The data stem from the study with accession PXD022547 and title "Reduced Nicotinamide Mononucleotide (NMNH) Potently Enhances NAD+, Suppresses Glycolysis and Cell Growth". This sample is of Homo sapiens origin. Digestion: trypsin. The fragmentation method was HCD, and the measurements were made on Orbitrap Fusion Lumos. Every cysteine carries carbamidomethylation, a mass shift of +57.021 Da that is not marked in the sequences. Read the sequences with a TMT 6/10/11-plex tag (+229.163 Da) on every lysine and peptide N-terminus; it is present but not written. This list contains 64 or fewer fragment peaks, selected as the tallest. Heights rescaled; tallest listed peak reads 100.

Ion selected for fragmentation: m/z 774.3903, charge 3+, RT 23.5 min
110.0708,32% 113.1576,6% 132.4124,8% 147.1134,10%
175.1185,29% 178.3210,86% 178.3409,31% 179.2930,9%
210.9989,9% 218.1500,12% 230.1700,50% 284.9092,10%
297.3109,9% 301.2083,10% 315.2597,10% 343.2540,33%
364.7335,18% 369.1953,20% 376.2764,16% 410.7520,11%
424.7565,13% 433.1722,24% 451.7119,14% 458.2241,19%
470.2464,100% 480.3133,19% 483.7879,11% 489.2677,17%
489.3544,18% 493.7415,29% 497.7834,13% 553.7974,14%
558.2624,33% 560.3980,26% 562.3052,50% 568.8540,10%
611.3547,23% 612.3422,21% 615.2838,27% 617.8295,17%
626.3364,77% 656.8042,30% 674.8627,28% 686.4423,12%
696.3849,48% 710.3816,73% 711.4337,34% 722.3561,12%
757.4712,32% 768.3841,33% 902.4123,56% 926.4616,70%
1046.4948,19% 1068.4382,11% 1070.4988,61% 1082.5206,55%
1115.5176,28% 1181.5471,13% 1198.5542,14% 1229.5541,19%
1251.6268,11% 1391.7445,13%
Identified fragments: {"470.2464": "y4", "626.3364": "b9^2", "710.3816": "b11^2", "926.4616": "b15^2", "1070.4988": "y10", "902.4123": "y8", "230.1700": "tag ion", "562.3052": "b8^2", "711.4337": "b5-17", "768.3841": "p-18^3", "110.0708": "H immonium", "175.1185": "y1", "674.8627": "b10^2", "433.1722": "int PGYD", "369.1953": "y3", "364.7335": "b5^2", "617.8295": "b9-17^2", "489.2677": "b7-17^2", "553.7974": "b8-17^2", "451.7119": "y8^2", "1198.5542": "y11", "497.7834": "b7^2", "424.7565": "b6-17^2", "1181.5471": "y11-17", "301.2083": "b1"}
Proposed sequence: ASALRHEEQPAPGYDTHGR
Conf.: very strong, 99%
Could also be: none
Error: -0.9 ppm
Bond coverage: 10 of 18
Organism: Homo sapiens
Residues whose order the peaks leave open: S2-R5, H6-E7, P12-D15, H17-G18